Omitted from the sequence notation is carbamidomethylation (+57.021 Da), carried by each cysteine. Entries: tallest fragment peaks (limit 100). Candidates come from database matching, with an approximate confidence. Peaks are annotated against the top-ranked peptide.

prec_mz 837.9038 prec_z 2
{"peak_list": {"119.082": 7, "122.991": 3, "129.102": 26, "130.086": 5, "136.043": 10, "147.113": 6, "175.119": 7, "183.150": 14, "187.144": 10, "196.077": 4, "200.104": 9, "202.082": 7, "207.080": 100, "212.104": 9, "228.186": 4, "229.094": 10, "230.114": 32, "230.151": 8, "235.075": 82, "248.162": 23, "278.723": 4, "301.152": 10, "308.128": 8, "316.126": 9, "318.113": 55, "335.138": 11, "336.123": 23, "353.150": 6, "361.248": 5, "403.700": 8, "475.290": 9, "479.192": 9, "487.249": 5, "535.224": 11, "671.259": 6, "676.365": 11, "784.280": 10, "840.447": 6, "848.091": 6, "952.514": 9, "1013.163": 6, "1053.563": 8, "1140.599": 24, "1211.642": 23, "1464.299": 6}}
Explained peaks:
* 147.11 = y1 +K
* 248.16 = y2 +T
* 361.25 = y3 +I
* 475.29 = y4 +N
* 676.37 = y6 +SN
* 952.51 = y8 +LY
* 1053.56 = y9 +T
* 1140.60 = y10 +S
* 1211.64 = y11 +A
* 235.08 = b2 +M[Dioxidation]A
* 336.12 = b3 +T
* 535.22 = b5 +QA
* 129.10 = y1-H2O
* 130.09 = y1-NH3
* 230.15 = y2-H2O
* 318.11 = b3-H2O
* 136.04 = a1
* 207.08 = a2
* 308.13 = a3
* 200.10 = internal-QA
* 202.08 = internal-SN
* 212.10 = internal-TQ-H2O
* 229.09 = internal-NN
* 230.11 = internal-TQ
* 301.15 = internal-ATQ
* 316.13 = internal-SNN
* 479.19 = internal-YSNN
Proposed sequence: M[Dioxidation]ATQASTLYSNNITK 85%
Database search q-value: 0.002
Source protein: NAD(P) transhydrogenase, mitochondrial (Nnt, Q61941)
Position in protein: 380-394
Protein's organism: Mus musculus
Residues the ladder does not order: M1-A2, L8-Y9, S10-N11

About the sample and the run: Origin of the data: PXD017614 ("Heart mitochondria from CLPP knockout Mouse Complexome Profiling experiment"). Sample origin: Mus musculus. The sample: material: heart mitochondria; extract: digitonin, BN-PAGE gel slices. Protein cleavage by trypsin. Instrument | Q Exactive. The software merged each recognised isotope cluster into one peak at charge 1.